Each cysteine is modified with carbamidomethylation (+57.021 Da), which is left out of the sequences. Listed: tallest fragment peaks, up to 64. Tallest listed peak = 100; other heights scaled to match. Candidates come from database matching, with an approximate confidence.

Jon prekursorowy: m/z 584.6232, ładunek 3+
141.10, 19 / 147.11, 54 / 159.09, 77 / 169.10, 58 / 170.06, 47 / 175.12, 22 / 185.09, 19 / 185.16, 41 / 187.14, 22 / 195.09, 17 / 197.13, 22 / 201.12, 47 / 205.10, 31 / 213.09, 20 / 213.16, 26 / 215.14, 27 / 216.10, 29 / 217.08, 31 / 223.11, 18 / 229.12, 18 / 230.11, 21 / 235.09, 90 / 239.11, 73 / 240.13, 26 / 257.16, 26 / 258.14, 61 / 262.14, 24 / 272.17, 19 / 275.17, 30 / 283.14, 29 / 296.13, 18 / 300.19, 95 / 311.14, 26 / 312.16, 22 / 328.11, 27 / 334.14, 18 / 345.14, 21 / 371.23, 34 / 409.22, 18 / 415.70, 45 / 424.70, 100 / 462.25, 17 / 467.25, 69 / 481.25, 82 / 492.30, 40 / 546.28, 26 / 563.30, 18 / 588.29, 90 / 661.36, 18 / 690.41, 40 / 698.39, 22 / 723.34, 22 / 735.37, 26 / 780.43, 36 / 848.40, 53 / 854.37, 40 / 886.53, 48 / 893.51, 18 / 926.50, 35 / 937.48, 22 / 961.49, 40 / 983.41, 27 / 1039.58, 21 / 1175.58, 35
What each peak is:
217.08	y2-H2O
235.09	y2
239.11	b2
296.13	b3
345.14	y3-H2O
409.22	b4
415.70	b8-H2O^2
424.70	b8^2
481.25	b9^2
546.28	b5
588.29	b11^2
848.40	b8
961.49	b9
1175.58	b11
Candidate: THGIHTSNIVDLTQTD (very high, 99%)
Monoisotopic mass: 1750.8486 Da; Precursor error: -0.5 ppm; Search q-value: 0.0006; Source protein: Uterocalin (Q28388); Termini: one end was not made by the enzyme

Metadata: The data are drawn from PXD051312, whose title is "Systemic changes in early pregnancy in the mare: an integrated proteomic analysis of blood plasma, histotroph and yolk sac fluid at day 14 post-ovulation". The sample is from Equus caballus. Protein cleavage by trypsin. Peptide fragmentation: HCD.